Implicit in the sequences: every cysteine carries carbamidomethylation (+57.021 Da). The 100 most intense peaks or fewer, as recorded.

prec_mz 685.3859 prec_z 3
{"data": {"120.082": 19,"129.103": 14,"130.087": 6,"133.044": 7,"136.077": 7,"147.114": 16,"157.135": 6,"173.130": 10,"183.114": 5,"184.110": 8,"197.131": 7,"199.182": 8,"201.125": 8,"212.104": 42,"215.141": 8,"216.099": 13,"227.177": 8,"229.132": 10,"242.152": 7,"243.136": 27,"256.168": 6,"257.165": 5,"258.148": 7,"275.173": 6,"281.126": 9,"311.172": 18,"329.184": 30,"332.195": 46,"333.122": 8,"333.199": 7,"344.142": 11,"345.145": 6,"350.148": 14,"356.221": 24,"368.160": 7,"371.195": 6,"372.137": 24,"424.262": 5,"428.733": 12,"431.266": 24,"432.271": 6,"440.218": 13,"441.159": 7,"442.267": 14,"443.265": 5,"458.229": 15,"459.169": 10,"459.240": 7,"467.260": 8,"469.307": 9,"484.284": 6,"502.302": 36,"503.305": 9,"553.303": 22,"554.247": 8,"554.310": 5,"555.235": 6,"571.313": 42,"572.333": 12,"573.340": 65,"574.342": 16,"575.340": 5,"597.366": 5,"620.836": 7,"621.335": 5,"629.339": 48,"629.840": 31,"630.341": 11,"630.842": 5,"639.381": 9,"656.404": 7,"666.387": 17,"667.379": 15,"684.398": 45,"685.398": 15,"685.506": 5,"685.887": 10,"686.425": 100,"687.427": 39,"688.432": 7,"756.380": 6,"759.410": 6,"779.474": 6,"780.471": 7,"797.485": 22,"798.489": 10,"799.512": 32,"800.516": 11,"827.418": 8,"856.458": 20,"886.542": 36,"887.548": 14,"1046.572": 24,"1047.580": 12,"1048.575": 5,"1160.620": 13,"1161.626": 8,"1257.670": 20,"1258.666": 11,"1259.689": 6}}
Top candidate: LSQIEIIPNCSILAAVGQK
How sure: high
Lower-ranked matches: none in contention
Mods: only the fixed ones
Calculated mass: 2053.1242 Da
Intensity explained: 66%
Bonds covered: 15 of 18
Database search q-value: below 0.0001
Residues the ladder does not order: L1-S2
Ions assigned: 129.103 = y1-H2O; 130.087 = y1-NH3; 133.044 = immonium C(cam); 147.114 = y1; 173.130 = a2; 183.114 = b2-H2O; 184.110 = int. PN-CO; 199.182 = int. II-CO; 201.125 = b2; 212.104 = int. PN; 215.141 = int. IE-CO; 216.099 = int. SQ; 227.177 = int. II; 242.152 = int. QI; 243.136 = int. IE; 256.168 = int. LAA; 257.165 = y2-H2O; 258.148 = y2-NH3; 275.173 = y2; 311.172 = b3-H2O; 329.184 = b3; 332.195 = y3; 333.199 = y3 13C; 356.221 = int. IEI; 371.195 = int. QIE; 372.137 = int. PNC; 424.262 = b4-H2O; 431.266 = y4; 432.271 = y4 13C; 442.267 = b4; 458.229 = int. SQIE; 459.169 = int. PNCS; 469.307 = int. IEII; 502.302 = y5; 503.305 = y5 13C; 553.303 = b5-H2O; 554.310 = b5-H2O 13C; 571.313 = b5; 573.340 = y6; 574.342 = y6 13C; 575.340 = y6 13C2; 629.339 = y12^2+; 629.840 = y12^2+ 13C; 630.341 = y12^2+ 13C2; 630.842 = y12^2+ 13C3; 666.387 = b6-H2O; 779.474 = b7-H2O; 797.485 = b7; 798.489 = b7 13C; 799.512 = y8; 800.516 = y8 13C; 886.542 = y9; 887.548 = y9 13C; 1046.572 = y10; 1047.580 = y10 13C; 1048.575 = y10 13C2; 1160.620 = y11; 1161.626 = y11 13C; 1257.670 = y12; 1258.666 = y12 13C

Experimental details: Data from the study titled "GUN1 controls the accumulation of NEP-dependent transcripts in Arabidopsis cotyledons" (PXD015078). Species of origin: Arabidopsis thaliana. Sample conditions: strain: Col-0; genotype: wild type; material: seedlings (cotyledons); treatment: lincomycin; time: 6 days after sowing; extract: soluble protein fraction. Enzyme: trypsin. Run on Q Exactive.